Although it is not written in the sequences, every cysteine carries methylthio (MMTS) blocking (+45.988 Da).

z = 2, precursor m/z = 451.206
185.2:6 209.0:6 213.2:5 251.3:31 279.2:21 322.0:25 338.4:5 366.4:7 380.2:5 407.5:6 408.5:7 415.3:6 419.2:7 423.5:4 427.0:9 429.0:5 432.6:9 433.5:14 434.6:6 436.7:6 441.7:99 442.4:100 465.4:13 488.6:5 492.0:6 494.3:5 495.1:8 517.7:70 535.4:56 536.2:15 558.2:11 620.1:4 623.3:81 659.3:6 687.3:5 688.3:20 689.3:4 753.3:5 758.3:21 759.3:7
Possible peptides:
1) DYSAGFGGK (98%)
Calculated mass: 900.3977 Da
Explained intensity: 37%
From protein: SH3 domain-containing protein (BEMITA_LOCUS4438, A0A9P0EZ44)
Protein positions: 105-113
Protein's organism: Bemisia tabaci
Neutral mass: 900.397 Da
Order not shown by the fragments: D1-Y2, F6-K9
Interpreted peaks: 408.5 (y4+) | 465.4 (y5+) | 623.3 (y7+) | 279.2 (b2+) | 366.4 (b3+) | 494.3 (b5+) | 419.2 (b4-H2O+) | 251.3 (a2+) | 442.4 (precursor-H2O++)

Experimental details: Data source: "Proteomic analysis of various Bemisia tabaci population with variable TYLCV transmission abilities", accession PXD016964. The sample was obtained from Bemisia tabaci. Experimental condition: material: whole adult insects; medium: cotton seedlings. The protease here was trypsin. For these measurements the instrument was LTQ Orbitrap Velos. Fragment m/z values are accurate only to about 0.5.